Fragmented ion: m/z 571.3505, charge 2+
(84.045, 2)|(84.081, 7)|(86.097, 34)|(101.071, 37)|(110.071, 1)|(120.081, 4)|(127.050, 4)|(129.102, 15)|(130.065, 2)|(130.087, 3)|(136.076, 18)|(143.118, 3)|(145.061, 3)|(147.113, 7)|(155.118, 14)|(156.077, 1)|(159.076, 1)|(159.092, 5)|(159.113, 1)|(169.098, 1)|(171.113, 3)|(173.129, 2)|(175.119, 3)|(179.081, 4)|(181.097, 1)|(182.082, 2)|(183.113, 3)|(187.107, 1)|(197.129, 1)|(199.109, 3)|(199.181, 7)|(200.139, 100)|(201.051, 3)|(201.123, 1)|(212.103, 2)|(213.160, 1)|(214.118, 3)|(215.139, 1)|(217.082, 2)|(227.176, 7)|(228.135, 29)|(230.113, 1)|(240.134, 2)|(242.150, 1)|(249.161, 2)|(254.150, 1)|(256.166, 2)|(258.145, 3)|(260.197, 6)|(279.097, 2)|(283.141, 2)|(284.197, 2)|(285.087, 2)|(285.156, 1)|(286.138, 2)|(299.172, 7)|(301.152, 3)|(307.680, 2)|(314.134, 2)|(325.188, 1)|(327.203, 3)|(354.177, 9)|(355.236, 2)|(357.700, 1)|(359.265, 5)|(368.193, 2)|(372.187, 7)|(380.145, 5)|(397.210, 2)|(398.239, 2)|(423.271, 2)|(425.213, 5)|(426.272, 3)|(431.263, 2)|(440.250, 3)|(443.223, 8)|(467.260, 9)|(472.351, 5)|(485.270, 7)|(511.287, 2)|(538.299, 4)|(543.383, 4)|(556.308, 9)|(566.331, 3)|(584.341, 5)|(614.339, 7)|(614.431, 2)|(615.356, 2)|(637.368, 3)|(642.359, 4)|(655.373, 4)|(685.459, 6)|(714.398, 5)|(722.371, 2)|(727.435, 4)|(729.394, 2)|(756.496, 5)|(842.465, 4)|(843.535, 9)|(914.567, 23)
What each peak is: imm(K-NH3) 84.081, imm(L/I) 86.097, a1 101.071, y1-H2O 129.102, y1-NH3 130.087, internal VA-CO 143.118, y1 147.113, internal AS 159.076, internal VA 171.113, a2 200.139, internal ASA-H2O 212.103, internal LV 213.160, internal AAA 214.118, b2 228.135, internal ASA 230.113, internal VAS-H2O 240.134, internal AAL 256.166, internal VAS 258.145, y2 260.197, internal ALV 284.197, internal AAAA 285.156, b3 299.172, internal ASAA 301.152, internal AAAL 327.203, internal AALV 355.236, y3 359.265, b4-H2O 368.193, y4 472.351, y5 543.383, y6 614.431, y7 685.459, y8 756.496, y9 843.535, y10 914.567
Best hit: (cam)-AVASAAAALVLK
Probability correct: 0.70

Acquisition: organism=Mus musculus. Sample details: strain: C57BL/6; material: knee joint cartilage; health: osteoarthritis (anterior cruciate ligament transection). enzyme=trypsin. The peptides were measured on Q Exactive HF.